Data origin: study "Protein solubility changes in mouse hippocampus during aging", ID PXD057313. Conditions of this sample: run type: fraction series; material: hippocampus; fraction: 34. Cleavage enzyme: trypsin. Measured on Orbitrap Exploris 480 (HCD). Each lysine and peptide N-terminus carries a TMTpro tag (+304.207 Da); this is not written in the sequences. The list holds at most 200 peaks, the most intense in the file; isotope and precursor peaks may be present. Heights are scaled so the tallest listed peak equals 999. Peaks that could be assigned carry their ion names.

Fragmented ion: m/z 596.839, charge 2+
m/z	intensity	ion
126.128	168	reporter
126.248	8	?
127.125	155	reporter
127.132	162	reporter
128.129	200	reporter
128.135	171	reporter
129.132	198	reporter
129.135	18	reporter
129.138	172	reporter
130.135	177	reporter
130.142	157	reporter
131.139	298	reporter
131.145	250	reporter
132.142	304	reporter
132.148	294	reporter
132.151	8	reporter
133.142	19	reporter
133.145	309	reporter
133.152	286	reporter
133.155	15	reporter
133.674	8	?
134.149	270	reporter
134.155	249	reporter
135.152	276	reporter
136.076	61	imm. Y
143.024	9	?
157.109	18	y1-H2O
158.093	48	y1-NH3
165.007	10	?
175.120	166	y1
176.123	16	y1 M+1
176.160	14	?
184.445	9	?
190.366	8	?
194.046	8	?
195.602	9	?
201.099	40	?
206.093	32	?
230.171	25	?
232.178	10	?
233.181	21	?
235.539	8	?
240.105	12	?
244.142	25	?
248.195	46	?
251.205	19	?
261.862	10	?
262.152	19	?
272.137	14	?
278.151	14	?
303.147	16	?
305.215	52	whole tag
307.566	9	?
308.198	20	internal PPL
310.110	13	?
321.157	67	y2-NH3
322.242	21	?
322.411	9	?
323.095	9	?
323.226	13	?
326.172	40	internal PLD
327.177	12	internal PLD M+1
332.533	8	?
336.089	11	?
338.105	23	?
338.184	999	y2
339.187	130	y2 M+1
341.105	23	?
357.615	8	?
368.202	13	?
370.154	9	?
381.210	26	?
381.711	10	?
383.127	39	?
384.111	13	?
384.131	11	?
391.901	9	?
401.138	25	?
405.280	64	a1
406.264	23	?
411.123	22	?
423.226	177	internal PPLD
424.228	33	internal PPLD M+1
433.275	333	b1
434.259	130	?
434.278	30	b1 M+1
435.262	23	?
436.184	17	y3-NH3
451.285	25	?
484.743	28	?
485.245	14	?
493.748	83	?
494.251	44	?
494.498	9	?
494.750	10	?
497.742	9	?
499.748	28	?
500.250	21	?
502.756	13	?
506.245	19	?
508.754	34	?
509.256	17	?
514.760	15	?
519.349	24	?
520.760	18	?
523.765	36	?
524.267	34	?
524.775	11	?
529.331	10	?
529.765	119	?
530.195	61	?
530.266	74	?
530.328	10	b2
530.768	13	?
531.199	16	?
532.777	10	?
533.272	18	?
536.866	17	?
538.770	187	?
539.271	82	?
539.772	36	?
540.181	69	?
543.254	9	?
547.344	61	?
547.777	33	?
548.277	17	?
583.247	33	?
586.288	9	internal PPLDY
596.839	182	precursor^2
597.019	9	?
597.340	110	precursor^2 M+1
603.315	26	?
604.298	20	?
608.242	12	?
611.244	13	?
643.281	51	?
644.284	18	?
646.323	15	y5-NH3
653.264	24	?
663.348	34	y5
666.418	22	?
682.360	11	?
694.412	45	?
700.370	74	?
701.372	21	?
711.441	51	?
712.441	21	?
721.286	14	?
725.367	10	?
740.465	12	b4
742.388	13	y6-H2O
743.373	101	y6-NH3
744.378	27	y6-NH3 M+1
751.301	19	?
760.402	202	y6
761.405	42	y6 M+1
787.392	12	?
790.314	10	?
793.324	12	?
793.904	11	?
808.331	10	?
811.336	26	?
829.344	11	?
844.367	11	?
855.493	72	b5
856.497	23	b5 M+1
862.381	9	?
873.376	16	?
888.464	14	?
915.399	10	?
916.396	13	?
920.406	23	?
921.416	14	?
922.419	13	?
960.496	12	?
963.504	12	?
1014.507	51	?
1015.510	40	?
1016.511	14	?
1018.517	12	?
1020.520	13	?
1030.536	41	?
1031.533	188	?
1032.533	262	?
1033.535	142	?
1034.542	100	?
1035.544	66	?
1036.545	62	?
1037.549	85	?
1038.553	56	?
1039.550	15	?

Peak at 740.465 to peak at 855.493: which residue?
Spacing 115.028 -> aspartate (D), residue mass 115.027.

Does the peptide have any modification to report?
None to report.

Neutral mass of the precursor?
1191.663 Da, found by subtracting 1.00728 from the m/z and multiplying the difference by 2.

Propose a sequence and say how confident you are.
QPPLDYR (prob. 90%)

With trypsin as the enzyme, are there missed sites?
Missed cleavages: none.